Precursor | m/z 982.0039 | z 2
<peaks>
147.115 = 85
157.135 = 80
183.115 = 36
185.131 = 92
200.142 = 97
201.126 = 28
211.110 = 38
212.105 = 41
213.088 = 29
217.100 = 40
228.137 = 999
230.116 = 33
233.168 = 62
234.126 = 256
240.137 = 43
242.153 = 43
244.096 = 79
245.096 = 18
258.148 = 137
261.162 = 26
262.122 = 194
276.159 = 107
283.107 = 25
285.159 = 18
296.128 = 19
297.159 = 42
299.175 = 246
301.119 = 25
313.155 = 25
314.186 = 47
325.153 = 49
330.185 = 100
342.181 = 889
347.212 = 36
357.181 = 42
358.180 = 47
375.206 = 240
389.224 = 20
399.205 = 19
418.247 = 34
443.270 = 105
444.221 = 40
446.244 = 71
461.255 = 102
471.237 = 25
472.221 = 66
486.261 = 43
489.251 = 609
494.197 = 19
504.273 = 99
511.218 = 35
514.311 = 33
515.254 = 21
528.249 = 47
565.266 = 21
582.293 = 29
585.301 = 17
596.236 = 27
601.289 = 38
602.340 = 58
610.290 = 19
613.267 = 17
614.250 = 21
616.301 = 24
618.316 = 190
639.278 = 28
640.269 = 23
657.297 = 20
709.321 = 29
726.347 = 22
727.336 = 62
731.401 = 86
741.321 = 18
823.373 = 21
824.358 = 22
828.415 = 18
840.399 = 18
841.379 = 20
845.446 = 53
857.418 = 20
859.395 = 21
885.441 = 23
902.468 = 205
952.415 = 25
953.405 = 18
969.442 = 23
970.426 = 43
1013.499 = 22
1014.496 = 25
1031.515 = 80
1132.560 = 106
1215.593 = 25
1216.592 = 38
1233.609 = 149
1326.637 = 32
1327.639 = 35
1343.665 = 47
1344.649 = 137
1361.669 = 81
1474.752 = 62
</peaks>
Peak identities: none
Possible sequences: not identified
Precursor neutral mass: 1961.993 Da

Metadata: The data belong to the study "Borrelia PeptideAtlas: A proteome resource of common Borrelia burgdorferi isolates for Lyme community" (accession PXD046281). Species: Borreliella burgdorferi. Sample details: strain: B31; time: stationary phase; method: Q Exactive.